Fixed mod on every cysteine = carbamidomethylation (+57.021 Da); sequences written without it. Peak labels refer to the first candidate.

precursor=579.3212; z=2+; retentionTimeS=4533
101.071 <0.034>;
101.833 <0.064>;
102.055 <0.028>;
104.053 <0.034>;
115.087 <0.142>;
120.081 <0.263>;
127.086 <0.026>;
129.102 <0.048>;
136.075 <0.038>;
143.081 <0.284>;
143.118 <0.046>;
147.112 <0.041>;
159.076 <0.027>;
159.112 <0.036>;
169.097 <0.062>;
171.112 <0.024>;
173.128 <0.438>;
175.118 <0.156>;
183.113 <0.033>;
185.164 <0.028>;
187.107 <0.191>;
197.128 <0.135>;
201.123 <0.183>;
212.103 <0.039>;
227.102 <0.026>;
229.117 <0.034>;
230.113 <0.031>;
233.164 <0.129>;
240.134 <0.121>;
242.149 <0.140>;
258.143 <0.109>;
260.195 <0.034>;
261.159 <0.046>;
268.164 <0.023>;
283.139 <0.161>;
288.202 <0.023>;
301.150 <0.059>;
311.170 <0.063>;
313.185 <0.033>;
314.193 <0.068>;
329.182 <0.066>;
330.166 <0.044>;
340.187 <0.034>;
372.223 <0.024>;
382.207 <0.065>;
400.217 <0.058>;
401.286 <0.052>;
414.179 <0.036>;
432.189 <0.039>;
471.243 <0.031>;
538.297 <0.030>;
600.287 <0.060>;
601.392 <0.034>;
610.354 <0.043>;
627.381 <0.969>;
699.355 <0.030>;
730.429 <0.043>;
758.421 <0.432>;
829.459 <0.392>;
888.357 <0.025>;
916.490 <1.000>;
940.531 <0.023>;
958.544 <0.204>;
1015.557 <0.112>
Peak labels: 175.118: y1 +R, 288.202: y2 +L, 401.286: y3 +L, 627.381: y5 +PE, 314.193: y5++, 758.421: y6 +M, 829.459: y7 +A, 916.490: y8 +S, 1015.557: y9 +V, 143.081: b2 +AA, 242.149: b3 +V, 329.182: b4 +S, 400.217: b5 +A, 610.354: y5-NH3, 311.170: b4-H2O, 382.207: b5-H2O, 115.087: a2, 372.223: a5, 143.118: AV-CO internal, 159.076: SA internal, 159.112: VS-CO internal, 169.097: VS-H2O internal, 171.112: AV internal, 187.107: VS internal, 227.102: PE internal, 240.134: AVS-H2O internal, 258.143: AVS internal, 340.187: PEL internal, 102.055: imm(E), 104.053: imm(M)
Candidate peptides:
1. AAVSAMPELLR	very strong
Mods: none
Molecular formula: C50H88N14O15S
Monoisotopic mass: 1156.6274 Da
Explained intensity: 66%
Bonds covered: 8 of 10
Organism: Marchantia polymorpha
Precursor neutral mass: 1156.628 Da
Residues whose order the peaks leave open: P7-E8
Further peaks fit a co-eluting peptide: TVEVEELVIK (2+, m/z 579.83): 147.112: y1, 201.123: b2, 260.195: y2, 330.166: b3, 601.392: y5, 730.429: y6, 958.544: y8

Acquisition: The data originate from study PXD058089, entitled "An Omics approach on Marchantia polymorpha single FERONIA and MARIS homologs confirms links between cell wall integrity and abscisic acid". The sample was prepared from Marchantia polymorpha. Sample conditions: run type: fraction series; material: thallus with rhizoids; pooled conditions: Tak-1, Tak-2, Mpfer-1, Mpmri-1; extract: strong cation exchange fractionation; fraction: SCX fraction 5. Proteins were subjected to digestion with trypsin. Instrument: Q Exactive Plus (fragmentation by HCD).